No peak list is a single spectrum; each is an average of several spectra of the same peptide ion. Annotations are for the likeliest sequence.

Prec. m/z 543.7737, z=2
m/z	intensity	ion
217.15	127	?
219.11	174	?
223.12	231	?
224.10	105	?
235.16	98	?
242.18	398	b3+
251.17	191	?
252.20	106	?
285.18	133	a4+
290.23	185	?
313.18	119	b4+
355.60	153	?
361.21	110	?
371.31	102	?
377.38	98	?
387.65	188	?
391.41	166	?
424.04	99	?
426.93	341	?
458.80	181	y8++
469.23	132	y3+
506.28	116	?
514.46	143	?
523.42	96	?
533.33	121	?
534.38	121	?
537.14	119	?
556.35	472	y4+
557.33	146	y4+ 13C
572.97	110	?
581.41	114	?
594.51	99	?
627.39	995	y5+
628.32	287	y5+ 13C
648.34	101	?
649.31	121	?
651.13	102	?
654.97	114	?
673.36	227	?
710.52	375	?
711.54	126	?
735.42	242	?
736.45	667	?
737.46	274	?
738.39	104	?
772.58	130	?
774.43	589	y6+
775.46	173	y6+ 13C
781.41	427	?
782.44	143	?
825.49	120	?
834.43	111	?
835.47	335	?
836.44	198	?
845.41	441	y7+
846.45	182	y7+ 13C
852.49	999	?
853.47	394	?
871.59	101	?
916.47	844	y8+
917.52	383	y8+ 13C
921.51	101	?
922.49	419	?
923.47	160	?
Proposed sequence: AVAAM[Oxidation]ASFFR 0.99
Intensity explained: 36%; Protein: Peptidyl-tRNA hydrolase (pth, P0A7D1); Location: 74-83; Taxon: Escherichia coli

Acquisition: Species sampled: Escherichia coli. Fragment ions were generated by HCD. Fragments were measured at unit resolution, so match them within 0.5 m/z.